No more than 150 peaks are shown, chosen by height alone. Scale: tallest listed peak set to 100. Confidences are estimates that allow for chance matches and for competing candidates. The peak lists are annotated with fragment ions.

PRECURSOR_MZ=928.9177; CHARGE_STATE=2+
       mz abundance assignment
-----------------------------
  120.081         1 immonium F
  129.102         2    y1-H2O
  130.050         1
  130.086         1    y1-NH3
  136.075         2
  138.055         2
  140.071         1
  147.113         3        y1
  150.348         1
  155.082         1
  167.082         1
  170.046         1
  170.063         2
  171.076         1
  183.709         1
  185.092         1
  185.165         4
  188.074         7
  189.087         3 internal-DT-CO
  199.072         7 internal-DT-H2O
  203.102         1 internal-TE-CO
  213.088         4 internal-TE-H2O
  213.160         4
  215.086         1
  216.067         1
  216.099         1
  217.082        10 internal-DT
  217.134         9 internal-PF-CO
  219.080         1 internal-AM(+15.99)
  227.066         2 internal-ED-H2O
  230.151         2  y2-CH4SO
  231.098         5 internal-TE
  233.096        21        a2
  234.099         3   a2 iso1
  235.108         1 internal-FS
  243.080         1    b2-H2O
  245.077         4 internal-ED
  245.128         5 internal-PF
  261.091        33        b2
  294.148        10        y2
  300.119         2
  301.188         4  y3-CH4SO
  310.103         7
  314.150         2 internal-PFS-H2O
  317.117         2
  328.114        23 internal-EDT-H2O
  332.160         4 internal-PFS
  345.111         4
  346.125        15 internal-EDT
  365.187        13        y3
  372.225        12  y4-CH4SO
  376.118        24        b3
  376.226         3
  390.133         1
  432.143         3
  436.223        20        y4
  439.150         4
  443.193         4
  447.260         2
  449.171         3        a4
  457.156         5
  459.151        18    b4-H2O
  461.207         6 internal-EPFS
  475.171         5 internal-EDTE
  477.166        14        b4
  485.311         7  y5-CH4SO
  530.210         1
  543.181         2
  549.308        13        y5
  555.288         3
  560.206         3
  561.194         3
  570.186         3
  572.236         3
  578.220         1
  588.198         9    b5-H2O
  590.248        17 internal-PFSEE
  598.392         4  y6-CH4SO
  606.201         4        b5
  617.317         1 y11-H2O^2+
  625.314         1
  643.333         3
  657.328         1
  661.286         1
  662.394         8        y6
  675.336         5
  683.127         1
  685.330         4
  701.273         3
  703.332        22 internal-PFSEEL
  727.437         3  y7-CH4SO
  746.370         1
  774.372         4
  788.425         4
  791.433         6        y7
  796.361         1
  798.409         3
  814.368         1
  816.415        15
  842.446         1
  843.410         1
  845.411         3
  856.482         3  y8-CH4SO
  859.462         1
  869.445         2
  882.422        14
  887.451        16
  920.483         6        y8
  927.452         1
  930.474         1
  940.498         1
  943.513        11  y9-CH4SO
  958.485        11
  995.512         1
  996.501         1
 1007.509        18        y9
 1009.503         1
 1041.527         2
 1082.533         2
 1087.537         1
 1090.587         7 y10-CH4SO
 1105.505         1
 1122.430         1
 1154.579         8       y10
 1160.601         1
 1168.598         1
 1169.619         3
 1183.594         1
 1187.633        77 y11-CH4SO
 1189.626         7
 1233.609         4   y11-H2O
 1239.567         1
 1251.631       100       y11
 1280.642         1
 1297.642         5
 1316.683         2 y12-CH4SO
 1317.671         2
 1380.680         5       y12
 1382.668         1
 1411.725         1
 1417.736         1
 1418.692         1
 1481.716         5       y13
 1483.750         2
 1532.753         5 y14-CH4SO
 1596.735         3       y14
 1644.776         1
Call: MEDTEPFSEELLAAM(+15.99)K
Assignment confidence: 99%
Modified residues: oxidation on M15
Chemical formula: C79H125N17O30S2
Mass error: -0.6 ppm
Share of listed intensity explained: 75%
Observed mass: 1855.821 Da
Stretches of unproven order: M1-E2

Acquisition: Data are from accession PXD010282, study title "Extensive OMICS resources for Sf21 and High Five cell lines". The study covers Spodoptera frugiperda and Trichoplusia ni. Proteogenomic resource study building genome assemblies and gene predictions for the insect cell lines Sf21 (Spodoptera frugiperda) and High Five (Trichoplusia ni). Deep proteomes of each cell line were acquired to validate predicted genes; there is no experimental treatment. The sample: strain: High Five; material: cells; extract: tryptic peptides, high pH reversed-phase prefractionated; method: MaxQuant Andromeda peak list, HCD FTMS. The peptides result from digestion with trypsin. These are deconvoluted peaks, so an ion of higher charge, the precursor included, can appear at its 1+ m/z.